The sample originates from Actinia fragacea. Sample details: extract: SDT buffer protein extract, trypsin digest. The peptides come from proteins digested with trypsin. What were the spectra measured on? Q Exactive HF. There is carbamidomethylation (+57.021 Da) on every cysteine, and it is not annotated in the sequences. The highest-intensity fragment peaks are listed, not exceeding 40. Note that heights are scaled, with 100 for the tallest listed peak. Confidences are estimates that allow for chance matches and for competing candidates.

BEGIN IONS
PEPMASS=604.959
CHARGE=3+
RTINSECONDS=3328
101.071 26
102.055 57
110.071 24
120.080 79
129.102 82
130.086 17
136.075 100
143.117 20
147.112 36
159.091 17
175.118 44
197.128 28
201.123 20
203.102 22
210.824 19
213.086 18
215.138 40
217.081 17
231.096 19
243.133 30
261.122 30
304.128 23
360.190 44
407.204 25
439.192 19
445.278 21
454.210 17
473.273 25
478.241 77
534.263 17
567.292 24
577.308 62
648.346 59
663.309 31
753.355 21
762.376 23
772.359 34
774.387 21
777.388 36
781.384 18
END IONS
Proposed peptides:
  DVHSLYGYTEAVATMR (firm)
Mods: none
Explained intensity: 41%
Cleavages seen: 8 of 15
From protein: Lysosomal alpha-glucosidase-like (LOC116308764, A0A6P8J4W8)
Stretches of unproven order: D1-S4, L5-G7, Y8-T9, T14-M15
Peaks accounted for: y1 175.118; y3 407.204; y4 478.241; y5 577.308; y6 648.346; y7 777.388; b4 439.192; b7 772.359; b5-H2O 534.263; imm E 102.055; imm H 110.071; imm Y 136.075